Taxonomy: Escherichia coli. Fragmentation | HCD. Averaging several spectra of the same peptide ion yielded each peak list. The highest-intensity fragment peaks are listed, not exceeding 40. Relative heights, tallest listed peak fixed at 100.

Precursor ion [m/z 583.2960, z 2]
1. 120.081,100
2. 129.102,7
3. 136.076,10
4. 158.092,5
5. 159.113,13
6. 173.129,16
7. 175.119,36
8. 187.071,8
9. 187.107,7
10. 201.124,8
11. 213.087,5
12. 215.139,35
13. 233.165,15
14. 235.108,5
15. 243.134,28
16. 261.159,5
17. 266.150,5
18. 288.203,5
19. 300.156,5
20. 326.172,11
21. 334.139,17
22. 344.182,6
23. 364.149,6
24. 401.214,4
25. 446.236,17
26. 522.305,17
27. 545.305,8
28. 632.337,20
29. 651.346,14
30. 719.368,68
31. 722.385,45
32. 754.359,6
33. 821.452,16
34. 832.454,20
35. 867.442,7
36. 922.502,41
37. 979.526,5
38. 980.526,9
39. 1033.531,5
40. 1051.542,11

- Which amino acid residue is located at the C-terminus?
  It is arginine (R).

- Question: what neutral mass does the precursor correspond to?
  The value is 1164.577 Da, the product of (m/z − 1.00728) and 2.

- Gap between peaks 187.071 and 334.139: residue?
  A difference of 147.068 is observed; it matches phenylalanine (F), residue mass 147.068.

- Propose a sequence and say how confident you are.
  ADFLSSVGVDR
Confidence: 0.99

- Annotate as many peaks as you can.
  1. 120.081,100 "imm(F)"
2. 129.102,7 "none"
3. 136.076,10 "none"
4. 158.092,5 "y1-17"
5. 159.113,13 "internal SV-28"
6. 173.129,16 "internal LS-28"
7. 175.119,36 "y1"
8. 187.071,8 "b2"
9. 187.107,7 "internal SV"
10. 201.124,8 "internal LS"
11. 213.087,5 "none"
12. 215.139,35 "none"
13. 233.165,15 "internal FL-28"
14. 235.108,5 "none"
15. 243.134,28 "none"
16. 261.159,5 "internal FL"
17. 266.150,5 "none"
18. 288.203,5 "none"
19. 300.156,5 "none"
20. 326.172,11 "none"
21. 334.139,17 "b3"
22. 344.182,6 "none"
23. 364.149,6 "none"
24. 401.214,4 "none"
25. 446.236,17 "y4"
26. 522.305,17 "none"
27. 545.305,8 "y5"
28. 632.337,20 "y6"
29. 651.346,14 "none"
30. 719.368,68 "y7"
31. 722.385,45 "none"
32. 754.359,6 "none"
33. 821.452,16 "none"
34. 832.454,20 "y8"
35. 867.442,7 "none"
36. 922.502,41 "none"
37. 979.526,5 "y9"
38. 980.526,9 "none"
39. 1033.531,5 "none"
40. 1051.542,11 "none"